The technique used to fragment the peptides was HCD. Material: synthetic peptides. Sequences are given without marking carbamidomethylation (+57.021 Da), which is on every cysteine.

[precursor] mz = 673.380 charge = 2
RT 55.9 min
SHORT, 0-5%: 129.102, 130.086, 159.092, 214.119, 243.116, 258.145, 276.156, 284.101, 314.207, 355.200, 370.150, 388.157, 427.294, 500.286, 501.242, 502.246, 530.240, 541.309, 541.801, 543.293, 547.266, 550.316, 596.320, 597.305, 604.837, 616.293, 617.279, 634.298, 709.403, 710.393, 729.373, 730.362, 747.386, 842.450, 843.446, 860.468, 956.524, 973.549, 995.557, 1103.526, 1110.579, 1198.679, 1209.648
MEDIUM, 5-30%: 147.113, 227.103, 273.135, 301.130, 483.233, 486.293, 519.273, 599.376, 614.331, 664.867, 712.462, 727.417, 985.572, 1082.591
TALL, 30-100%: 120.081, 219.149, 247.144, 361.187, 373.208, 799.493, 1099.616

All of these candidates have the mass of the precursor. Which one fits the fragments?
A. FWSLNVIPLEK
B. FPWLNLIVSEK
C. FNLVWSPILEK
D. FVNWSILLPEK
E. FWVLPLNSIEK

Option D: FVNWSILLPEK. A count of matched b and y ions gives 7 for A, 3 for B, 5 for C, 18 for D and 3 for E.

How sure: confident
Marked peaks:
120.081,immonium F
129.102,y1-H2O
130.086,y1-NH3
147.113,y1
159.092,immonium W
214.119,int(VN)
219.149,a2
227.103,int(PE)
247.144,b2
258.145,y2-H2O
273.135,int(NW-CO)
276.156,y2
301.130,int(NW)
314.207,int(SIL)
355.200,y3-H2O
361.187,b3
373.208,y3
427.294,int(SILL)
486.293,y4
500.286,int(WSIL)
501.242,int(NWSI)
519.273,a4
530.240,b4-NH3
541.309,y9-H2O++
541.801,y9-NH3++
547.266,b4
550.316,y9++
599.376,y5
616.293,b5-H2O
634.298,b5
664.867,prec-NH3++
712.462,y6
729.373,b6-H2O
730.362,b6-NH3
747.386,b6
799.493,y7
842.450,b7-H2O
843.446,b7-NH3
860.468,b7
956.524,b8-NH3
973.549,b8
985.572,y8
1082.591,y9-NH3
1099.616,y9
1198.679,y10